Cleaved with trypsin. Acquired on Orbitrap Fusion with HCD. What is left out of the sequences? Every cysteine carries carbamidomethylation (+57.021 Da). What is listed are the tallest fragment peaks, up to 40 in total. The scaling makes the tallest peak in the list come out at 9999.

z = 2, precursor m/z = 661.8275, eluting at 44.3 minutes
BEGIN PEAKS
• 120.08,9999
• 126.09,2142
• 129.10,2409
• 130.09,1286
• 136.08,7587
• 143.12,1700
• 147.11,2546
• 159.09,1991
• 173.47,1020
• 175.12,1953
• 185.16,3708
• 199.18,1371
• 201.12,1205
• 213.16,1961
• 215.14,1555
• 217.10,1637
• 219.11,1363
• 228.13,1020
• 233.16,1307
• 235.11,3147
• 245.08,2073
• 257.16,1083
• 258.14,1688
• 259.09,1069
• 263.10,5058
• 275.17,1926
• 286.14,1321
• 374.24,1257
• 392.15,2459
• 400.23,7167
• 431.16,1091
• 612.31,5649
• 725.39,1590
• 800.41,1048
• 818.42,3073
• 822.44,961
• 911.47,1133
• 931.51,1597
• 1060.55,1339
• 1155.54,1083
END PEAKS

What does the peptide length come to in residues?
11 residues.

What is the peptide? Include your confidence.
FDELTDDLVQK
Estimated confidence: 0.99

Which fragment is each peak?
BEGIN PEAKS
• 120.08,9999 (imm. F)
• 126.09,2142 (none)
• 129.10,2409 (y1-H2O)
• 130.09,1286 (y1-NH3)
• 136.08,7587 (none)
• 143.12,1700 (none)
• 147.11,2546 (y1)
• 159.09,1991 (none)
• 173.47,1020 (none)
• 175.12,1953 (none)
• 185.16,3708 (none)
• 199.18,1371 (none)
• 201.12,1205 (none)
• 213.16,1961 (none)
• 215.14,1555 (none)
• 217.10,1637 (none)
• 219.11,1363 (none)
• 228.13,1020 (none)
• 233.16,1307 (none)
• 235.11,3147 (a2)
• 245.08,2073 (none)
• 257.16,1083 (y2-H2O)
• 258.14,1688 (y2-NH3)
• 259.09,1069 (none)
• 263.10,5058 (b2)
• 275.17,1926 (y2)
• 286.14,1321 (none)
• 374.24,1257 (y3)
• 392.15,2459 (b3)
• 400.23,7167 (none)
• 431.16,1091 (none)
• 612.31,5649 (none)
• 725.39,1590 (none)
• 800.41,1048 (y7-H2O)
• 818.42,3073 (y7)
• 822.44,961 (none)
• 911.47,1133 (none)
• 931.51,1597 (y8)
• 1060.55,1339 (y9)
• 1155.54,1083 (none)
END PEAKS